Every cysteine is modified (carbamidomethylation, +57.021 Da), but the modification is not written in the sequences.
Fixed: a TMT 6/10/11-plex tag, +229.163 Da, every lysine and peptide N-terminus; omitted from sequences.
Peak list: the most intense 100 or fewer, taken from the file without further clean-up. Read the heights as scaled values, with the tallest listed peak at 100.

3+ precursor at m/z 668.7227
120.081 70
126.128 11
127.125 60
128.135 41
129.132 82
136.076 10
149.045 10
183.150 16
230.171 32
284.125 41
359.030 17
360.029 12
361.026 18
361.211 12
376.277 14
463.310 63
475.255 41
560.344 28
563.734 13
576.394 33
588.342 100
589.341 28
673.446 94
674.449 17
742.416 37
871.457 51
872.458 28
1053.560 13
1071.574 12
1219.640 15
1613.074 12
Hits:
- MNLPGEVTFLPLSK	0.99
PTMs: only the fixed ones
Elemental formula: C87[13C]8H156N18[15N]2O24S
Error: -3.4 ppm
Intensity explained: 88%
Bonds covered: 10 of 13
Taxon: Danio rerio
Measured neutral mass: 2003.146 Da
Order not fixed by the main ion series: P4-G5, V7-T8, F9-L10
Fragment annotation: 120.081 (immonium F), 126.128 (reporter ion), 127.125 (reporter ion), 128.135 (reporter ion), 129.132 (reporter ion), 230.171 (cleaved tag), 284.125 (internal PGE), 361.211 (b1), 376.277 (y1), 463.310 (y2), 475.255 (b2), 560.344 (a3), 576.394 (y3), 588.342 (b3), 589.341 (b3 isotope), 673.446 (y4), 674.449 (y4 isotope), 742.416 (b5), 871.457 (b6), 872.458 (b6 isotope), 1053.560 (b8-18), 1071.574 (b8)

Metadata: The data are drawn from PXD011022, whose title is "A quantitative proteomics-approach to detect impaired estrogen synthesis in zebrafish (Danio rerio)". Origin (species): Danio rerio. Experimental condition: material: testis; time: 21 days exposure. Proteolysis: trypsin. Tandem mass spectra were obtained on Q Exactive.